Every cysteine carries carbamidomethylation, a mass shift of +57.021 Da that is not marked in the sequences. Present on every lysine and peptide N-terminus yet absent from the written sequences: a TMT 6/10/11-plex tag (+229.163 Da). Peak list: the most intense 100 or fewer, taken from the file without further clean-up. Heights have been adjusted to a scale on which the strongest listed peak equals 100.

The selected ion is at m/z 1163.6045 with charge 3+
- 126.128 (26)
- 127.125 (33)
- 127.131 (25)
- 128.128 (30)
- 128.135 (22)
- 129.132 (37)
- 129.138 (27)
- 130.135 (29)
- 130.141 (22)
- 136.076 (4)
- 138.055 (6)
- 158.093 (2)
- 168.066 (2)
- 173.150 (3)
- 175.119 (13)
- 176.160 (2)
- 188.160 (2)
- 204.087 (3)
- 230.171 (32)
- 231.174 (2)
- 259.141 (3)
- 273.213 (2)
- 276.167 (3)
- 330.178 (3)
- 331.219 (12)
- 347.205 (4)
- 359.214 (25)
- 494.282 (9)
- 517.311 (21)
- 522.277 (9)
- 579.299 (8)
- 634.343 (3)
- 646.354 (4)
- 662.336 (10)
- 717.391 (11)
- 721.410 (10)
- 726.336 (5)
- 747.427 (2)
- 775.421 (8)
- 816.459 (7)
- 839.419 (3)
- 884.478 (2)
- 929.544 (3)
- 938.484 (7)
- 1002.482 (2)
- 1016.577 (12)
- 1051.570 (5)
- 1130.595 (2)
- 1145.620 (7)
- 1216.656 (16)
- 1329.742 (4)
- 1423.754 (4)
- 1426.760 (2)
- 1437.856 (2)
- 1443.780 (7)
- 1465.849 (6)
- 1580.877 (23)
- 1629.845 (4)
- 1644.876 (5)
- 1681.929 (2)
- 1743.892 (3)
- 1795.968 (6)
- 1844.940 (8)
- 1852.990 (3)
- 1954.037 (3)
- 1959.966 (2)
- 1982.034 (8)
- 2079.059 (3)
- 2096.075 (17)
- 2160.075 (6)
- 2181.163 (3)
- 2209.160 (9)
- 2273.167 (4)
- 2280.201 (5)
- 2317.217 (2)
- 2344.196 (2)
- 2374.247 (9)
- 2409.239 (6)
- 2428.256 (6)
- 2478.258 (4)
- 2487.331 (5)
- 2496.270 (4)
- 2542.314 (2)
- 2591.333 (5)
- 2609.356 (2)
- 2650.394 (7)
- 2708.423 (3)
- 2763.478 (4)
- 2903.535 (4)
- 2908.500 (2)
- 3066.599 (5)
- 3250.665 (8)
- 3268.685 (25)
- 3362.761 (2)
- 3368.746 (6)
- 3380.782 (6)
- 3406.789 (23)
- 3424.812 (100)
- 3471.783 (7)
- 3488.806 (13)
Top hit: EYGM[Oxidation]IYLGKDTNGENIAESLVAEGLATR
Match confidence: 0.99
Alternative assignments: none found
Modified residues: oxidation on M4
Formula: C146[13C]8H248N36[15N]2O51S
Error: +0.2 ppm
Bonds covered: 25 of 27
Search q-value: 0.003
From protein: Staphylococcal nuclease domain-containing protein 1 (SND1, Q7KZF4)
Organism: Homo sapiens
Observed mass: 3487.792 Da
Residues the ladder does not order: G13-E14, G24-L25
Annotated peaks:
- 126.128: reporter ion
- 127.125: reporter ion
- 127.131: reporter ion
- 128.128: reporter ion
- 128.135: reporter ion
- 129.132: reporter ion
- 129.138: reporter ion
- 130.135: reporter ion
- 130.141: reporter ion
- 136.076: imm. Y
- 158.093: y1-NH3
- 175.119: y1
- 230.171: tag ion
- 231.174: tag ion isotope
- 259.141: y2-NH3
- 276.167: y2
- 330.178: y3-NH3
- 331.219: a1
- 347.205: y3
- 359.214: b1
- 494.282: a2
- 517.311: y5
- 522.277: b2
- 579.299: b3
- 646.354: y6
- 662.336: b4-CH4SO
- 717.391: y7
- 726.336: b4
- 775.421: b5-CH4SO
- 816.459: y8
- 839.419: b5
- 929.544: y9
- 938.484: b6-CH4SO
- 1002.482: b6
- 1016.577: y10
- 1051.570: b7-CH4SO
- 1145.620: y11
- 1216.656: y12
- 1329.742: y13
- 1426.760: y14-NH3
- 1443.780: y14
- 1465.849: b9-CH4SO
- 1580.877: b10-CH4SO
- 1629.845: y16
- 1644.876: b10
- 1681.929: b11-CH4SO
- 1743.892: y17
- 1795.968: b12-CH4SO
- 1844.940: y18
- 1852.990: b13-CH4SO
- 1959.966: y19
- 1982.034: b14-CH4SO
- 2096.075: b15-CH4SO
- 2160.075: b15
- 2209.160: b16-CH4SO
- 2273.167: b16
- 2280.201: b17-CH4SO
- 2317.217: y20
- 2344.196: b17
- 2374.247: y21
- 2409.239: b18-CH4SO
- 2487.331: y22
- 2496.270: b19-CH4SO
- 2609.356: b20-CH4SO
- 2650.394: y23
- 2708.423: b21-CH4SO
- 2763.478: y24
- 2903.535: y26-CH4SO
- 2908.500: b23-CH4SO
- 3066.599: y27-CH4SO
- 3488.806: precursor

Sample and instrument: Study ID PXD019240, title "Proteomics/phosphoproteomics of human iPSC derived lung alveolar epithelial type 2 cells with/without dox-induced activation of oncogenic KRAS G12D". Sample source (organism): Homo sapiens. Recorded for this sample: strain: iPSC line with NKX2-1 GFP and SFTPC tdTomato reporters; material: iPSC-derived alveolar epithelial type 2 cells; genotype: doxycycline-inducible KRAS G12D in AAVS1; extract: whole proteome; tmt mix: doxycycline vs vehicle. The sample was digested using trypsin. MS used: Q Exactive HF-X. Fragment peaks have been charge-reduced to 1+ wherever their charge could be determined.